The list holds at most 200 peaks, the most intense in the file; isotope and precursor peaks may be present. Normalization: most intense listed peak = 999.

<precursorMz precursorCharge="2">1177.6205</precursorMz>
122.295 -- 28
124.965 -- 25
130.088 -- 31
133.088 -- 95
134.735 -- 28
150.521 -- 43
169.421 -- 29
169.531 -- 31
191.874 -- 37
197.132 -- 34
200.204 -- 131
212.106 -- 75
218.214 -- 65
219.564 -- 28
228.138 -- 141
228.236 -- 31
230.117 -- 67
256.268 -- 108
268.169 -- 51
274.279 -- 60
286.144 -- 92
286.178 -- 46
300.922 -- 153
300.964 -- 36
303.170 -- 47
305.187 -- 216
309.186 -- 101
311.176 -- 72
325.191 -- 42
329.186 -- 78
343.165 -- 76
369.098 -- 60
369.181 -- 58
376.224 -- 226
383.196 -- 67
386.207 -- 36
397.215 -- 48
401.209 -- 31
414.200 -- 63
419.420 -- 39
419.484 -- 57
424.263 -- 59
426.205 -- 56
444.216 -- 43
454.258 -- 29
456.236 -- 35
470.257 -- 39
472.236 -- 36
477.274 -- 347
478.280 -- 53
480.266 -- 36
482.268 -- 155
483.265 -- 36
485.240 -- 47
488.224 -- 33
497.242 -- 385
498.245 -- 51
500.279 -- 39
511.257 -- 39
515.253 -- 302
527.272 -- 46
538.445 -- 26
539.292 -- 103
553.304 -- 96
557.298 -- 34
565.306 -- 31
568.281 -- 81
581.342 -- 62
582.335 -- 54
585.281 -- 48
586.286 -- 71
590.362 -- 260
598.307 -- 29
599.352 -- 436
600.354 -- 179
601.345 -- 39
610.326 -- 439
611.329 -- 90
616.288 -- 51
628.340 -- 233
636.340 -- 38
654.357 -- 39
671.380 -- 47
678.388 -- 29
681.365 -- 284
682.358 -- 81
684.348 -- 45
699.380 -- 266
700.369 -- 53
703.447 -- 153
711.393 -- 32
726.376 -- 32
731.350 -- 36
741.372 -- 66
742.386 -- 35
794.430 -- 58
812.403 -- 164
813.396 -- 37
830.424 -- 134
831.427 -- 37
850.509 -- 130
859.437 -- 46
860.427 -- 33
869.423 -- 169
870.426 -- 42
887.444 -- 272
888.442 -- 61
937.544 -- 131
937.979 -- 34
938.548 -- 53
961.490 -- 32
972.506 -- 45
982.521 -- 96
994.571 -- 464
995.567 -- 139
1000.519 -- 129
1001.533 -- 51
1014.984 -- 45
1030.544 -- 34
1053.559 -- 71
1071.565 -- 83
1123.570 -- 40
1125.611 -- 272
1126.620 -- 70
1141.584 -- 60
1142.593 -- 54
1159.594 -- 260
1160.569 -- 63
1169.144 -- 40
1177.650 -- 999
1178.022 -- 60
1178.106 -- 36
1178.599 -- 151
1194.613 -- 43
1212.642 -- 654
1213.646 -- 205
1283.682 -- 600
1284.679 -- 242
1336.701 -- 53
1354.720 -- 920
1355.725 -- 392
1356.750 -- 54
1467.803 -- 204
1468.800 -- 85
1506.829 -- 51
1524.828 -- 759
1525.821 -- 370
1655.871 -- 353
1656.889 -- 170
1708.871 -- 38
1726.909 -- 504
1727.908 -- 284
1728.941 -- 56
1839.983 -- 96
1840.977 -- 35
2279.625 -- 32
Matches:
1. ADVQTIAMGIAASMGSFLLTAGTK (confidence 99%)
Chemical formula: C102H172N26O33S2; Calculated mass: 2353.2022 Da; Error: +10.3 ppm; Bond coverage: 19 of 23; Protein: ATP-dependent Clp protease proteolytic subunit (clpP, A0AAW9JQK9); Residues: 86-109; Protein's organism: Carnobacterium maltaromaticum
Peak assignments: y1-NH3 = 130.088 | internal-QT-H2O = 212.106 | internal-VQ = 228.138 | internal-QT = 230.117 | internal-TIA-H2O = 268.169 | b3 = 286.144 | internal-TIA = 286.178 | y3 = 305.187 | internal-VQT-H2O = 311.176 | internal-VQT = 329.186 | internal-DVQ = 343.165 | y4 = 376.224 | a4 = 386.207 | b4 = 414.200 | internal-DVQT = 444.216 | y5 = 477.274 | y5 13C = 478.280 | b5-H2O = 497.242 | b5-H2O 13C = 498.245 | b5 = 515.253 | y6 = 590.362 | y12-NH3++ = 598.307 | b6-H2O = 610.326 | b6-H2O 13C = 611.329 | b6 = 628.340 | a7 = 671.380 | b7-H2O = 681.365 | b7-NH3 = 682.358 | b7 = 699.380 | y7 = 703.447 | b8-H2O = 812.403 | b8-NH3 = 813.396 | b8 = 830.424 | b8 13C = 831.427 | y8 = 850.509 | b9-H2O = 869.423 | b9-H2O 13C = 870.426 | b9 = 887.444 | b9 13C = 888.442 | y9 = 937.544 | y9 13C = 938.548 | b10-H2O = 982.521 | y10 = 994.571 | y10 13C = 995.567 | b10 = 1000.519 | b11-H2O = 1053.559 | b11 = 1071.565 | y11 = 1125.611 | y11 13C = 1126.620 | y12 = 1212.642 | y12 13C = 1213.646 | y13 = 1283.682 | y13 13C = 1284.679 | y14-H2O = 1336.701 | y14 = 1354.720 | y14 13C = 1355.725 | y15 = 1467.803 | y15 13C = 1468.800 | y16-H2O = 1506.829 | y16 = 1524.828 | y16 13C = 1525.821 | y17 = 1655.871 | y18 = 1726.909 | y18 13C = 1727.908 | y19 = 1839.983 | y19 13C = 1840.977

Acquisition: Enzyme used for proteolysis: trypsin. MS2 spectra: HCD, acquired on Q Exactive HF-X.